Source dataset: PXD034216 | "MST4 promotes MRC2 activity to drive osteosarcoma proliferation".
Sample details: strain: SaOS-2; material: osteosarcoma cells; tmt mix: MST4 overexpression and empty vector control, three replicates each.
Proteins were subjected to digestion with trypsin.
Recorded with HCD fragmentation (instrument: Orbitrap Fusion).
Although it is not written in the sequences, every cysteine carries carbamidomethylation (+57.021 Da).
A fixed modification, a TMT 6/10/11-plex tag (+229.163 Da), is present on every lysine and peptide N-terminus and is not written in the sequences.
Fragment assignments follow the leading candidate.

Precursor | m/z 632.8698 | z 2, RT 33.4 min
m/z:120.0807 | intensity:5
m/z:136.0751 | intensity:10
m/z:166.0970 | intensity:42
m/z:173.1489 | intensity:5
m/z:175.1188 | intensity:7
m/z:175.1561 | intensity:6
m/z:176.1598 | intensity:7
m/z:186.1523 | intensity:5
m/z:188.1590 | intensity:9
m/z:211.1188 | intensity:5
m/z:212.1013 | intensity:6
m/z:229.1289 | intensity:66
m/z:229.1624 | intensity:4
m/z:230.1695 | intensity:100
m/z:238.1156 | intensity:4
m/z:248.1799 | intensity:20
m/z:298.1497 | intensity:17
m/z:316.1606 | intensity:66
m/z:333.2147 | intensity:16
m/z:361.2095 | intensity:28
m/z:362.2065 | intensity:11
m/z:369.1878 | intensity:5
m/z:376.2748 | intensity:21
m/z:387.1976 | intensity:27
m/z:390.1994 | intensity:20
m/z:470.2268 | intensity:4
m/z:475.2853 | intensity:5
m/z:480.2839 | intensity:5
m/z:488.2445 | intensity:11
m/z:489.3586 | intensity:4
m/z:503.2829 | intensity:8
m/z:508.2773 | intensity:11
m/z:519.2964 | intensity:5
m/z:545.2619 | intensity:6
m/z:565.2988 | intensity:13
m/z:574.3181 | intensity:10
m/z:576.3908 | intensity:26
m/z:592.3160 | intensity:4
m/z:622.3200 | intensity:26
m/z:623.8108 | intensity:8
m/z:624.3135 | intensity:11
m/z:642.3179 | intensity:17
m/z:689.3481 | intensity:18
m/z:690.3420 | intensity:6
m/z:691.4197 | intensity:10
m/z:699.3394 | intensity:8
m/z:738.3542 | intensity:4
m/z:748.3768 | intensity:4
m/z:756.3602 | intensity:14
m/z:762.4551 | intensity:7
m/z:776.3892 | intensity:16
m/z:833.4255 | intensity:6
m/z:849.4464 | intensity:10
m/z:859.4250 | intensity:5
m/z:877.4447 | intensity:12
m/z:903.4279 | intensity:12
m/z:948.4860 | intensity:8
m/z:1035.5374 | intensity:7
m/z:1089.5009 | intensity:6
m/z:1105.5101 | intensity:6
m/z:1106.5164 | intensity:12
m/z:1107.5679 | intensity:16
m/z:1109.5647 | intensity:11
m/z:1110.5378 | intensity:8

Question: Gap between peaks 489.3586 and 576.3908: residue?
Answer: The observed gap, 87.0322, agrees with the residue mass of serine (S), 87.0320.

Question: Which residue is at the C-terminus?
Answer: K = lysine.

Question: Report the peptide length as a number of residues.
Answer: The peptide has 7 residues.

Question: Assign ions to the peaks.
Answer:
  376.2748 y1
  489.3586 y2
  576.3908 y3
  691.4197 y4
  762.4551 y5
  390.1994 b1
  503.2829 b2
  574.3181 b3
  689.3481 b4
  362.2065 a1
  475.2853 a2
  230.1695 intact tag

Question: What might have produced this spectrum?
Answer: {"CIAN(deam)SLK": "confident, 99%"}

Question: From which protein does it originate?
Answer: Nuclear pore complex protein Nup205 (NUP205, Q92621), residues 141 to 147.

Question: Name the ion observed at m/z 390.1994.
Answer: That's b1 at m/z 390.1994, in other words the first residue (C), charge 1+.